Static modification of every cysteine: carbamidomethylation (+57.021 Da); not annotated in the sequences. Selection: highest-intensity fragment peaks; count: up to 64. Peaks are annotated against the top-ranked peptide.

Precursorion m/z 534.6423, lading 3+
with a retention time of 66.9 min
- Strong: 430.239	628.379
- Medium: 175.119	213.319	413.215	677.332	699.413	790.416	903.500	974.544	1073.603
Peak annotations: y1 +R at 175.119, y4 +PTG at 430.239, y6 +VV at 628.379, y7 +A at 699.413, b8 at 677.332, b9 +L at 790.416, b10 +L at 903.500, b11 +A at 974.544, b12 +V at 1073.603, y4-NH3 at 413.215
Likeliest peptide: TAAGHPAALLAVVPTGR (0.90)
Mods: none | Chemical formula: C71H120N22O20 | Theoretical neutral mass: 1600.9049 Da | Explained intensity: 94% | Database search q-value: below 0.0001 | Precursor neutral mass: 1600.905 Da | Order not shown by the fragments: T1-A8, P14-G16

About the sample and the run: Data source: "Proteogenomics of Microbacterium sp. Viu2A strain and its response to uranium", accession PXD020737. Sample from Microbacterium sp. Conditions of this sample: strain: Viu2A. Proteolysis was carried out with trypsin. Mass spectrometer: Q Exactive HF.